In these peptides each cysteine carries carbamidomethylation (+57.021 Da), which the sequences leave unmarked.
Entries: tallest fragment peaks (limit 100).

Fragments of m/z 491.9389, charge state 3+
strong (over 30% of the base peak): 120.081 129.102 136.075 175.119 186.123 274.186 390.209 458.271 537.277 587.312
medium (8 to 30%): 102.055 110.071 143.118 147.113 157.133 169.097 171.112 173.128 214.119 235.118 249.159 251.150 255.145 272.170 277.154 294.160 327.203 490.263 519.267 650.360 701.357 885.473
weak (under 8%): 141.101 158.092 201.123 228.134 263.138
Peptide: NVLYVALNPTDVR (high)
Mods: none
Precursor mass error: -2.6 ppm
Matched intensity: 52%
Backbone bonds with an ion: 8 of 12
Protein: YitT family protein (IGS65_007270, A0AAX1K177)
Taxon: Streptococcus mutans
Observed mass: 1472.795 Da
Matched peaks:
- y2, 274.186
- y5, 587.312
- y1, 175.119
- Imm-Y, 136.075
- a2, 186.123
- VA-CO internal, 143.118
- LY internal, 277.154
- b2, 214.119
- b3, 327.203
- y6, 701.357
- LY-CO internal, 249.159
- b4, 490.263
- y8, 885.473
- y5^2, 294.160
- VA internal, 171.112
- LN internal, 228.134
- YV internal, 263.138
- y1-NH3, 158.092

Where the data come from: organism=Streptococcus mutans serotype C. Recorded for this sample: material: cytoplasmic membrane; medium: Terleckyj defined medium; genotype: srtA deletion. Peptides were produced with trypsin as the protease. The peptides were measured on Q Exactive HF.